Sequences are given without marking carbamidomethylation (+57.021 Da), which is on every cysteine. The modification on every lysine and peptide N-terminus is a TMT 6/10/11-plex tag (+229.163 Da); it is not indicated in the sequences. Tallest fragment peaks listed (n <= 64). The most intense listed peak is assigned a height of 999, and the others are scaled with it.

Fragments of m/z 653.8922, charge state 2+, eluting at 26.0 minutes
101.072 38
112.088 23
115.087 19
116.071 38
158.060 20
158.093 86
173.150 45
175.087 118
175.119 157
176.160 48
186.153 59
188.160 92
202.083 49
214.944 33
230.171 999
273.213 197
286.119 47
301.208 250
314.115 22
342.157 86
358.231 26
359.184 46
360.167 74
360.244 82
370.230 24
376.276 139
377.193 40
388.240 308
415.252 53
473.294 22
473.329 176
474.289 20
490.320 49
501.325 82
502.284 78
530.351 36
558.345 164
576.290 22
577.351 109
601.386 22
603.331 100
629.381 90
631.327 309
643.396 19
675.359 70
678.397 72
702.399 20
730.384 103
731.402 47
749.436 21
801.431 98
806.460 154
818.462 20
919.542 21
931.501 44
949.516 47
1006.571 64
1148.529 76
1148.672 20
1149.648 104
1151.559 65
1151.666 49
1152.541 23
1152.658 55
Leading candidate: ASIGATSNK, 99%
Chemical formula: C50[13C]8H101N13[15N]2O18; Mass error: +3.1 ppm; Bonds covered: 8 of 8; Source protein: Citramalyl-CoA lyase, mitochondrial (Clybl, Q8R4N0); Position in protein: 207-215; Protein's organism: Mus musculus; Neutral mass: 1305.770 Da
Explained peaks: 376.276 is y1, 490.320 is y2, 577.351 is y3, 678.397 is y4, 749.436 is y5, 806.460 is y6, 919.542 is y7, 1006.571 is y8, 301.208 is b1, 388.240 is b2, 501.325 is b3, 558.345 is b4, 629.381 is b5, 931.501 is b8, 473.294 is y2-NH3, 370.230 is b2-H2O, 273.213 is a1, 360.244 is a2, 473.329 is a3, 530.351 is a4, 601.386 is a5, 230.171 is intact tag

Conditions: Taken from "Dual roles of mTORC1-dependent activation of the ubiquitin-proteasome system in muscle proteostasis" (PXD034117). organism=Mus musculus. enzyme=trypsin. The spectra were recorded on Q Exactive HF.